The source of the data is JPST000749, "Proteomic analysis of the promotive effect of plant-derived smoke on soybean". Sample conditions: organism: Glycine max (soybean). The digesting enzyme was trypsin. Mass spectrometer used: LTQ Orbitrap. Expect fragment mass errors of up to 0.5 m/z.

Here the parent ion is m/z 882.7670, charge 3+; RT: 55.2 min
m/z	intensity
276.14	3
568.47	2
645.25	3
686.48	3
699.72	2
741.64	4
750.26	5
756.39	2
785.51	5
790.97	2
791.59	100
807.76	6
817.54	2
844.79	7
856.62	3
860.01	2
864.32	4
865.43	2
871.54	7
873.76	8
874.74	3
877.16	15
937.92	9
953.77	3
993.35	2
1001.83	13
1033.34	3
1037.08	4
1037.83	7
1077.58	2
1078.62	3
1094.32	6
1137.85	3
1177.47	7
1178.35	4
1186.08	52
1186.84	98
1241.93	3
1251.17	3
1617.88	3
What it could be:
- DC(+57.02)PSNAQFLDTYVHAADGTPLLIK (confidence 99%)
Molecular formula: C117H180N30O38S
Measured neutral mass: 2645.279 Da
Explained peaks: 1186.08 is y_22²⁺ | 877.16 is p-H2O³⁺ | 1001.83 is y_18²⁺ | 937.92 is y_17²⁺ | 844.79 is y_23³⁺ | 807.76 is y_15²⁺ | 1094.32 is y_20²⁺ | 750.26 is y_14²⁺ | 1037.08 is y_19²⁺ | 864.32 is y_16²⁺ | 741.64 is y_7 | 856.62 is y_8 | 276.14 is b_2 | 953.77 is b_17²⁺ | 1033.34 is b_9 | 645.25 is b_6 | 568.47 is y_11²⁺ | 699.72 is y_13²⁺